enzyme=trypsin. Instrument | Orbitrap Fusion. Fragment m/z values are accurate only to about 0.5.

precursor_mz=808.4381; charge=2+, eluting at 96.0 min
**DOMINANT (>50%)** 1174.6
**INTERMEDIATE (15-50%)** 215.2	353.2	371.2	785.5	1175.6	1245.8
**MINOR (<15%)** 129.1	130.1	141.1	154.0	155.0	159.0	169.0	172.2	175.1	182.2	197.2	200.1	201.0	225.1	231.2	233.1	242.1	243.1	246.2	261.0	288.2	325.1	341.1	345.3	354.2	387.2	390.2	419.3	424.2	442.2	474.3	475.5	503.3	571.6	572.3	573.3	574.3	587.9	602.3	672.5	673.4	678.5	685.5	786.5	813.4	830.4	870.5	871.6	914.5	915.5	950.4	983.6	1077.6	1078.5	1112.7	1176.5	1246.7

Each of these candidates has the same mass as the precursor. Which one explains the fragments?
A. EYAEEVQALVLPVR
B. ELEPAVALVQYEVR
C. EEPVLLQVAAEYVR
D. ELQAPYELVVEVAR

ELQAPYELVVEVAR, labeled D.

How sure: very strong
Marked peaks:
* 175.1 = y1+
* 215.2 = a2+
* 225.1 = b2-H2O+
* 243.1 = b2+
* 246.2 = y2+
* 345.3 = y3+
* 353.2 = b3-H2O+
* 371.2 = b3+
* 424.2 = b4-H2O+
* 442.2 = b4+
* 474.3 = y4+
* 573.3 = y5+
* 574.3 = y5+ 13C
* 587.9 = y10++
* 672.5 = y6+
* 673.4 = y6+ 13C
* 685.5 = b6-NH3+
* 785.5 = y7+
* 786.5 = y7+ 13C
* 813.4 = b7-H2O+
* 914.5 = y8+
* 915.5 = y8+ 13C
* 1077.6 = y9+
* 1078.5 = y9+ 13C
* 1174.6 = y10+
* 1175.6 = y10+ 13C
* 1245.8 = y11+
* 1246.7 = y11+ 13C